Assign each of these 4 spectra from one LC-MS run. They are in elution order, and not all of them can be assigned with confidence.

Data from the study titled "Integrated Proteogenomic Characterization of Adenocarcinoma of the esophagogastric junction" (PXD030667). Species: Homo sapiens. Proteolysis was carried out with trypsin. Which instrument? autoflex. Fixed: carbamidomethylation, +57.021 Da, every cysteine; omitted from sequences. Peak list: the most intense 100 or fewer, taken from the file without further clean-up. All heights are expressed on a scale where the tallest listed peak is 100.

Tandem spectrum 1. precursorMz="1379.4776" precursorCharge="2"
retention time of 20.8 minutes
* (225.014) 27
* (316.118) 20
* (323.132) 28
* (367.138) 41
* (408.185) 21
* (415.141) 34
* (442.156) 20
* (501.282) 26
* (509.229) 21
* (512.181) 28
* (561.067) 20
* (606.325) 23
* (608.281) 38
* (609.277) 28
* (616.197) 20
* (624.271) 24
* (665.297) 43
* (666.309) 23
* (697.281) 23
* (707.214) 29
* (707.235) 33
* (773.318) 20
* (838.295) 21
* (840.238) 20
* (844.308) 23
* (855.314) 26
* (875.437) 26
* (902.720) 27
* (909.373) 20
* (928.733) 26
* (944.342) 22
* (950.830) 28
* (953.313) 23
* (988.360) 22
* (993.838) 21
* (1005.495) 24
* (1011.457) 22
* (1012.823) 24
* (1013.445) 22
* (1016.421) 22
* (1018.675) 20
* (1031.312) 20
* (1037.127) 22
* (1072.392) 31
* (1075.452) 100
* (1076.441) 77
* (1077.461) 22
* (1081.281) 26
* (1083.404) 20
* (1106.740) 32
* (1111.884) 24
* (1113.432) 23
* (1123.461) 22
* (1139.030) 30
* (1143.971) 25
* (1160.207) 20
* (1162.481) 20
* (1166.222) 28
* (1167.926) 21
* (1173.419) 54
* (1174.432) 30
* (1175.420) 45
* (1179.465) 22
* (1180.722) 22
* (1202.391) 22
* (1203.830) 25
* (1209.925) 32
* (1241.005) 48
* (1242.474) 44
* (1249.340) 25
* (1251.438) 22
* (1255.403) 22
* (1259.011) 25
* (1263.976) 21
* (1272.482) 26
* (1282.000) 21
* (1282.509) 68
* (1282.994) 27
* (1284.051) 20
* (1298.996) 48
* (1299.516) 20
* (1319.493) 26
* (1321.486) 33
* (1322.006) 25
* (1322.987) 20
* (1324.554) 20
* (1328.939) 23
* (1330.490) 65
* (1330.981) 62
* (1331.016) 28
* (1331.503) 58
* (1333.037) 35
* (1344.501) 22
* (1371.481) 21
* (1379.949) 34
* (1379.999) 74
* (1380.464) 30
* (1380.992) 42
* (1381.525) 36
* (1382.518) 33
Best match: LQEEGGGSDEEET(ph)GSPS(ph)EDGM(ox)QSAR, 40%; or LQEEGGGS(ph)DEEETGSPS(ph)EDGM(ox)QSAR, 25%; or LQEEGGGSDEEETGS(ph)PS(ph)EDGM(ox)QSAR, 20%; or something else, 15%
Protein's organism: Homo sapiens; Precursor neutral mass: 2756.941 Da
Assigned peaks for the leading candidate: y5 = 608.28, y6 = 665.30, y8 = 909.37, y10 = 1173.42, y10-H3PO4 = 1075.45, y11-H3PO4 = 1162.48, y23-H3PO4^2 = 1209.93, b11-H2O = 1113.43, b12-H2O = 1242.47, prec-H3PO4^2 = 1330.49, y10+i = 1174.43, prec-H3PO4^2+i = 1330.98

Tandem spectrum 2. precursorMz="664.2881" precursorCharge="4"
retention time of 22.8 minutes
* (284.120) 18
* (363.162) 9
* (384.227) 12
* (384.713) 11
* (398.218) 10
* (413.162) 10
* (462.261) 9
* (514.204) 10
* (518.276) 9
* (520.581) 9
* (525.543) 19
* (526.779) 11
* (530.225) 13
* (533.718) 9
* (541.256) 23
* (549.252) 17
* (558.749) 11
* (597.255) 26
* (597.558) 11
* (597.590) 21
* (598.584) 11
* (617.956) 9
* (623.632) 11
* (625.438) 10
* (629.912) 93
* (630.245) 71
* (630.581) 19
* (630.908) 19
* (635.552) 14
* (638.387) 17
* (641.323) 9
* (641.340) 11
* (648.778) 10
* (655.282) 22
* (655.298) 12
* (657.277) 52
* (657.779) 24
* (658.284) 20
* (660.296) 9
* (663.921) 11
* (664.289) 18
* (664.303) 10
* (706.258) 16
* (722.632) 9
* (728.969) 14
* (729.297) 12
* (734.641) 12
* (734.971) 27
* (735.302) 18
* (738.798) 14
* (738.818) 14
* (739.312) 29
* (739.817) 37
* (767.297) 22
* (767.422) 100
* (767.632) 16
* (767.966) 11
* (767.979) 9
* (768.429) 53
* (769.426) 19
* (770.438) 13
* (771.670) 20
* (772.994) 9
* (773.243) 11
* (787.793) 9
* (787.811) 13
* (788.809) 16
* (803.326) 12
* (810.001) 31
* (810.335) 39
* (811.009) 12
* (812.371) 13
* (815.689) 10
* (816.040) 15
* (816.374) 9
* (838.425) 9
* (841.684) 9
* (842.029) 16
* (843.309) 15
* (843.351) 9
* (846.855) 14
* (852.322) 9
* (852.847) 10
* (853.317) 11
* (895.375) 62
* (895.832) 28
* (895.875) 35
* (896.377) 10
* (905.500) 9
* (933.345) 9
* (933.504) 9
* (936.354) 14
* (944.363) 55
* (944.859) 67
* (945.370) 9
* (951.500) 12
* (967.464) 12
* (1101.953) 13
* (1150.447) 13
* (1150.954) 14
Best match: LLKPGEEPSEYTDEEDT(ph)KDHNK, 75%; or LLKPGEEPSEYT(ph)DEEDTKDHNK, 25%
Protein's organism: Homo sapiens; Precursor neutral mass: 2653.123 Da
Assigned peaks for the leading candidate: y3 = 398.22, y5 = 641.34, y8^2 = 533.72, y11^2 = 706.26, y12^2 = 787.81, y12^3 = 525.54, y13^2 = 852.32, y14^2 = 895.83, y14^3 = 597.56, y15^2 = 944.36, y15^3 = 629.91, y19^2 = 1150.45, y19^3 = 767.30, y20^3 = 810.00, b6 = 638.39, b7 = 767.42, b9 = 951.50, y9-H3PO4^2 = 549.25, y11-H3PO4^2 = 657.28, y12-H3PO4^2 = 738.82, y13-H3PO4^2 = 803.33, y13-H2O^2 = 843.31, y14-H3PO4^2 = 846.86, y15-H3PO4^2 = 895.38, b9-H2O = 933.50, prec^4 = 664.29, y15^3+i = 630.25, y15^3+2i = 630.58, y11-H3PO4^2+i = 657.78, y11-H3PO4^2+2i = 658.28, y19^3+i = 767.63, y19^3+2i = 767.97, y20^3+i = 810.34, y15-H3PO4^2+i = 895.88, y15-H3PO4^2+2i = 896.38, y15^2+i = 944.86, y19^2+i = 1150.95

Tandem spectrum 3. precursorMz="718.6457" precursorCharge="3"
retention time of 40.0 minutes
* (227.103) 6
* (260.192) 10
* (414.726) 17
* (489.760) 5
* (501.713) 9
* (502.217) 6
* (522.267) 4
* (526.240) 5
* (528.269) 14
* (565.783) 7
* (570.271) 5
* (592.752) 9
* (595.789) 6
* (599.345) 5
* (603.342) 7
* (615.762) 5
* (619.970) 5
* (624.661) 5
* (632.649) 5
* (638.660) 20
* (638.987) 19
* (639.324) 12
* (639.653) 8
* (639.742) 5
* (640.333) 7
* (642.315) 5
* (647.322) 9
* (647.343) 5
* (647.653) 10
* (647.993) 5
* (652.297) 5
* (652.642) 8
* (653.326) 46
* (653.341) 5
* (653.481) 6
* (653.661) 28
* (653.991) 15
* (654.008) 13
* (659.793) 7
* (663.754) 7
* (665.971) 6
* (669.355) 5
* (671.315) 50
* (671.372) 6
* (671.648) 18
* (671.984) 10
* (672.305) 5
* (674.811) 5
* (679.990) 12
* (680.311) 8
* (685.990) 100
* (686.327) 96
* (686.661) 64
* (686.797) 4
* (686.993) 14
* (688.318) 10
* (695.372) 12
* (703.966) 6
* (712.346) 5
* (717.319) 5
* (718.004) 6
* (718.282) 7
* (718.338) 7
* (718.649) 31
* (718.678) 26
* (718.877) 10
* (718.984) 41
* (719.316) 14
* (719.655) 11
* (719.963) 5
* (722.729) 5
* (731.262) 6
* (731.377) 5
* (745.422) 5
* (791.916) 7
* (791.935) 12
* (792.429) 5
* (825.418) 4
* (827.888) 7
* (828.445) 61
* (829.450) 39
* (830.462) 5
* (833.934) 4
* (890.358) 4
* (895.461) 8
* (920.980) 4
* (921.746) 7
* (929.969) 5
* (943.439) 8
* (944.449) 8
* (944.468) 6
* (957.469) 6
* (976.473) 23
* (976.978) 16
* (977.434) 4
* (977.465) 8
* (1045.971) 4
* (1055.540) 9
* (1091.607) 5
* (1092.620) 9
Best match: TS(ph)PLKDNPS(ph)PEPQLDDIK, 75%; or T(ph)SPLKDNPS(ph)PEPQLDDIK, 10%
Protein's organism: Homo sapiens; Precursor neutral mass: 2152.915 Da
Assigned peaks for the leading candidate: y2 = 260.19, y5 = 603.34, y7 = 828.45, y7^2 = 414.73, y8 = 957.47, y11^2 = 659.79, y16^2 = 943.44, b11^2 = 663.75, b15^2 = 890.36, b9-H3PO4^2 = 501.71, prec-H3PO4^3 = 685.99, prec^3 = 718.65, b9-H3PO4^2+i = 502.22, prec-H3PO4^3+i = 686.33, prec-H3PO4^3+2i = 686.66, prec-H3PO4^3+3i = 686.99, prec^3+i = 718.98, prec^3+2i = 719.32, prec^3+3i = 719.66, y7+i = 829.45

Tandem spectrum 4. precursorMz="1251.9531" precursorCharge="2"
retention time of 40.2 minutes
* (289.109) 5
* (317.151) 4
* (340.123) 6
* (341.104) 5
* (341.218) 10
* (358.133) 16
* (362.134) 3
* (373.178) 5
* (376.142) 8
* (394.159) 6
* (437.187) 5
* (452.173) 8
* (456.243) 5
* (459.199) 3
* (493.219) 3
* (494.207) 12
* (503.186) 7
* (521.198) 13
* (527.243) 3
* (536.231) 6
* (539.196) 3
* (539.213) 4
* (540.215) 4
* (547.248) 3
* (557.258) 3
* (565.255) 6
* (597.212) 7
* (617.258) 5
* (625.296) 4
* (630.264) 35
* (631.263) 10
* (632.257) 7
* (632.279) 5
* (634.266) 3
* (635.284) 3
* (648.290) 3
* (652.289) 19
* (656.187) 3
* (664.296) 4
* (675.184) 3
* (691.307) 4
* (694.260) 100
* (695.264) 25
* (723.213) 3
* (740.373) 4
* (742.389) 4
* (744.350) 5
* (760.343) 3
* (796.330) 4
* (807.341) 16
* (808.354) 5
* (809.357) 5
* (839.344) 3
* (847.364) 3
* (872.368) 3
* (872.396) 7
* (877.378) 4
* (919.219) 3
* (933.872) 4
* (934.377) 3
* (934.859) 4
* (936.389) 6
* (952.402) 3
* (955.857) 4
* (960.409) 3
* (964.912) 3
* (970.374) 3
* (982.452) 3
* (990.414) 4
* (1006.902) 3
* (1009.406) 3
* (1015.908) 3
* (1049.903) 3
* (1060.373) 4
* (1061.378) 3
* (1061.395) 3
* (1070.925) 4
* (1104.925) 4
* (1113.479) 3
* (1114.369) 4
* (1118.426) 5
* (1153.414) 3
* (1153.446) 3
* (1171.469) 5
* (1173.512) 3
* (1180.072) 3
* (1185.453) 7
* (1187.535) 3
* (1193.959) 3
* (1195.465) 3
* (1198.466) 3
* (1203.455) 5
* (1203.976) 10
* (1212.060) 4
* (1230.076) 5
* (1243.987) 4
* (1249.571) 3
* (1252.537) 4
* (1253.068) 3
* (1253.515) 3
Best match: SNSSYLGSDEMGS(ph)GDELPCDM(ox)R, 50%; or SNSSYLGS(ph)DEMGSGDELPCDM(ox)R, 35%
Protein's organism: Homo sapiens; Precursor neutral mass: 2501.892 Da
Assigned peaks for the leading candidate: y3 = 437.19, y4 = 597.21, y5 = 694.26, y6 = 807.34, y7 = 936.39, b3 = 289.11, b4 = 376.14, b5 = 539.21, b6 = 652.29, b8 = 796.33, b11 = 1171.47, y3-CH4SO = 373.18, y5-CH4SO = 630.26, y17-H3PO4^2 = 933.87, b4-H2O = 358.13, b5-H2O = 521.20, b7-H2O = 691.31, b11-H2O = 1153.45, int. NSSY = 452.17, y5-CH4SO+i = 631.26, y5+i = 695.26, y17-H3PO4^2+i = 934.38